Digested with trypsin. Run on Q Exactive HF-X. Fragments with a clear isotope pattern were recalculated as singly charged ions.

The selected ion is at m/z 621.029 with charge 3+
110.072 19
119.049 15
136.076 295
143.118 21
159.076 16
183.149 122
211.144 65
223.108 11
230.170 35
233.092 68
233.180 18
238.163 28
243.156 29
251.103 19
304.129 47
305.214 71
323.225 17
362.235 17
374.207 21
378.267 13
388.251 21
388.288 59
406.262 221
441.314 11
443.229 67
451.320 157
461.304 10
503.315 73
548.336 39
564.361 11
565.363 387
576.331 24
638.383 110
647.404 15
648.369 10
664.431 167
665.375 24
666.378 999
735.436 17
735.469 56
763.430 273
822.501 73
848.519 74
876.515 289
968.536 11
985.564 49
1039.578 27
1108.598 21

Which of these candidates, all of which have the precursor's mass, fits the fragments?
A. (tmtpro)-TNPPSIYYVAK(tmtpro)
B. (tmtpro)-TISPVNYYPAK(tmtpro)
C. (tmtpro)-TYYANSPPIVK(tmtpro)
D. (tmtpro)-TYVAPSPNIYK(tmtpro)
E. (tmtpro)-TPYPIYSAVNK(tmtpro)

Choose E, (tmtpro)-TPYPIYSAVNK(tmtpro). Match counts for b and y ions: 2 for A, 2 for B, 2 for C, 2 for D and 12 for E.

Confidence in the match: 0.99
Interpreted peaks:
mz,ion
451.320,y1
565.363,y2
664.431,y3
735.469,y4
822.501,y5
985.564,y6
406.262,b1
503.315,b2
666.378,b3
763.430,b4
876.515,b5
1039.578,b6
548.336,y2-NH3
647.404,y3-NH3
968.536,y6-NH3
648.369,b3-H2O
1108.598,b7-H2O
378.267,a1
638.383,a3
735.436,a4
848.519,a5
159.076,internal-SA
183.149,internal-PI-CO
211.144,internal-PI
223.108,internal-YS-CO
233.092,internal-YS-H2O
251.103,internal-YS
374.207,internal-YPI
136.076,immonium Y
305.214,cleaved tag